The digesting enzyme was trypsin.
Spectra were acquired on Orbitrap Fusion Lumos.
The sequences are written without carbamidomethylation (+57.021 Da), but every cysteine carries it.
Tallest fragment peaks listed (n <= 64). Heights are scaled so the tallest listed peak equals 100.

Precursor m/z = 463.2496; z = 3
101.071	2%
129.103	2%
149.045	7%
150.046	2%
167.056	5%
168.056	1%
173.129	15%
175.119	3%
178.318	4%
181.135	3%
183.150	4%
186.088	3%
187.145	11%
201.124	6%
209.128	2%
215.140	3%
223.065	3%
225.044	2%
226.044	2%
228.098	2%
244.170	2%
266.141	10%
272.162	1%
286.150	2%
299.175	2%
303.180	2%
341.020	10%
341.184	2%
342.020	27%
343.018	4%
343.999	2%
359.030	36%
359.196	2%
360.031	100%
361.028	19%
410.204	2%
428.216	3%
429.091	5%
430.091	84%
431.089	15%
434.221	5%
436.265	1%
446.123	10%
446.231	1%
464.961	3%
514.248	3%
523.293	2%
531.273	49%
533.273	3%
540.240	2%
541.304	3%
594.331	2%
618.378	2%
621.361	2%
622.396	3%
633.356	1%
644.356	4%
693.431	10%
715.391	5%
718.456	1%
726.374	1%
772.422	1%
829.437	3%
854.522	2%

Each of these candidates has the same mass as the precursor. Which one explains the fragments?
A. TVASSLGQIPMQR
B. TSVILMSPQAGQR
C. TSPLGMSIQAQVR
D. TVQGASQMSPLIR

Answer: A
Counting the matched b and y ions gives 12 for A, 3 for B, 1 for C and 2 for D.

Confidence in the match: 0.99
Annotated peaks: 531.273 [y4], 173.129 [a2], 266.141 [y4²⁺], 201.124 [b2], 434.221 [y3], 644.356 [y5], 829.437 [y7], 175.119 [y1], 541.304 [b6-H2O], 514.248 [y4-NH3], 428.216 [b5-H2O], 359.196 [b4], 101.071 [immonium Q], 244.170 [a3], 286.150 [y2-NH3], 341.184 [b4-H2O], 303.180 [y2], 299.175 [internal LGQ], 446.231 [b5], 772.422 [y6], 726.374 [b8-H2O], 272.162 [b3]